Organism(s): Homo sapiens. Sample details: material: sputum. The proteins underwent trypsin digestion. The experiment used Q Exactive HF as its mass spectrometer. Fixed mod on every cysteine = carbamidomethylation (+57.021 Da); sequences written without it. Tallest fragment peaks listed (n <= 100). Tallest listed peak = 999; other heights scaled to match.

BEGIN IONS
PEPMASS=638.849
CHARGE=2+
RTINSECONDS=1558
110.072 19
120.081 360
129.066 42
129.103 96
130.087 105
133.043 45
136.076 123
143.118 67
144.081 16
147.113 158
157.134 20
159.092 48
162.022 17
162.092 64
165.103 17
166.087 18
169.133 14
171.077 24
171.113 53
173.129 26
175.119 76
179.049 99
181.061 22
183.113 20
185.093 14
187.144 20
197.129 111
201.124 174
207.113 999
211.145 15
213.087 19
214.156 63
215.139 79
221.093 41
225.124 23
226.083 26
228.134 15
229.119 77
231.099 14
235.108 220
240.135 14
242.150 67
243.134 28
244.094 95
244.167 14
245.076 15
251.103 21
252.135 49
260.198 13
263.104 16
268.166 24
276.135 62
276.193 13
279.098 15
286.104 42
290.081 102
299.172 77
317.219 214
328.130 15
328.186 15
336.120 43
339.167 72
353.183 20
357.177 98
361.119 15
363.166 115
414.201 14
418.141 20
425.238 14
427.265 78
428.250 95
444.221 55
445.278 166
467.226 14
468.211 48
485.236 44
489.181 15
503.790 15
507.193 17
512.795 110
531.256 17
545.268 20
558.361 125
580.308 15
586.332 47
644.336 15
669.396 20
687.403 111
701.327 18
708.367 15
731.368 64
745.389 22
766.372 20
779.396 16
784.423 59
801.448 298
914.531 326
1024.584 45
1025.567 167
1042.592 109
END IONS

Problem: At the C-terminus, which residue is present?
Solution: K, that is, lysine.

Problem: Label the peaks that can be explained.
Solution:
Imm-F 120.08
y1-H2O 129.10
y1-NH3 130.09
int GL-CO 143.12
y1 147.11
int GL 171.11
a2 207.11
int QL-CO 214.16
int EL-CO 215.14
int EL-H2O 225.12
int NE-H2O 226.08
int LN 228.13
b2 235.11
int QL 242.15
int EL 243.13
int NE 244.09
y2 260.20
int FQ 276.14
int LQG 299.17
y3 317.22
int LNE-H2O 339.17
int LNE 357.18
b3 363.17
y4-H2O 427.27
y4-NH3 428.25
y4 445.28
int QLNE 485.24
y9-H2O^2+ 512.80
y5 558.36
y10-H2O^2+ 586.33
y6-H2O 669.40
y6 687.40
b6-H2O 701.33
y7-NH3 784.42
y7 801.45
y8 914.53
y9-H2O 1024.58
y9-NH3 1025.57
y9 1042.59

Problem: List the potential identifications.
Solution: SFQLNELQGLK
Confidence: very strong